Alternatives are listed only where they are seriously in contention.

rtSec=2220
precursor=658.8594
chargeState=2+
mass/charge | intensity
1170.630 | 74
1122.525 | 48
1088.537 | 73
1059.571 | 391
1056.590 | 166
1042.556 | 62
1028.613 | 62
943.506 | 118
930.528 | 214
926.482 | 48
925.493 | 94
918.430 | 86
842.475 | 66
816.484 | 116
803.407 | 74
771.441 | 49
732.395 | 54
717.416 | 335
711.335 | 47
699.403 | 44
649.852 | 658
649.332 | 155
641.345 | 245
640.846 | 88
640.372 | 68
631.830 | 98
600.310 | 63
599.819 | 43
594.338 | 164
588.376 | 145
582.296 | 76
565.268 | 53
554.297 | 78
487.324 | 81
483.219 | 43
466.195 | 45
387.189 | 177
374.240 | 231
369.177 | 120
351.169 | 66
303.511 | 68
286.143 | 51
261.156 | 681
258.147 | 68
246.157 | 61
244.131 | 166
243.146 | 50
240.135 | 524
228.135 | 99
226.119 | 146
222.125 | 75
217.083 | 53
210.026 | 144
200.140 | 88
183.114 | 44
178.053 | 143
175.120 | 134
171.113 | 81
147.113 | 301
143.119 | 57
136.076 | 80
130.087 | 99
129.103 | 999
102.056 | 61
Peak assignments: 147.113 -> y1 | 261.156 -> y2 | 374.240 -> y3 | 487.324 -> y4 | 588.376 -> y5 | 717.416 -> y6 | 816.484 -> y7 | 930.528 -> y8 | 1059.571 -> y9 | 594.338 -> y10^2+ | 258.147 -> b2 | 387.189 -> b3 | 129.103 -> y1-H2O | 130.087 -> y1-NH3 | 243.146 -> y2-H2O | 244.131 -> y2-NH3 | 699.403 -> y6-H2O | 1170.630 -> y10-NH3 | 240.135 -> b2-H2O | 369.177 -> b3-H2O | 483.219 -> b4-H2O | 582.296 -> b5-H2O | 711.335 -> b6-H2O | 102.056 -> a1 | 649.852 -> p-H2O^2+ | 200.140 -> int IN-CO | 228.135 -> int IN
Candidate peptides:
#1 EKENVETLINK (0.99)
Modifications: none; Formula: C56H97N15O21; Monoisotopic mass: 1315.6983 Da; Bonds covered: 10 of 10; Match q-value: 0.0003; Source protein: Sugar ABC transporter substrate-binding protein (chvE, A0ABT6TLF7); Residues: 77-87; Residues the ladder does not order: none

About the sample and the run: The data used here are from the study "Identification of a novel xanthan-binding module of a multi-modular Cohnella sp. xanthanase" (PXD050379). Sample: Cohnella sp. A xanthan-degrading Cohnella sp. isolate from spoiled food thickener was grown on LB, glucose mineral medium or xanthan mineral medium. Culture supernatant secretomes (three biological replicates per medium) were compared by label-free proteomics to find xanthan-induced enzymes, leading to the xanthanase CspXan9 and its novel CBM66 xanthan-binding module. Recorded for this sample: strain: 56 VKM B-36720; genome: JAZDQE000000000; material: culture supernatant (secretome); extract: in-gel tryptic digest. For digestion, trypsin was used. Fragmentation: HCD; instrument: Q Exactive HF.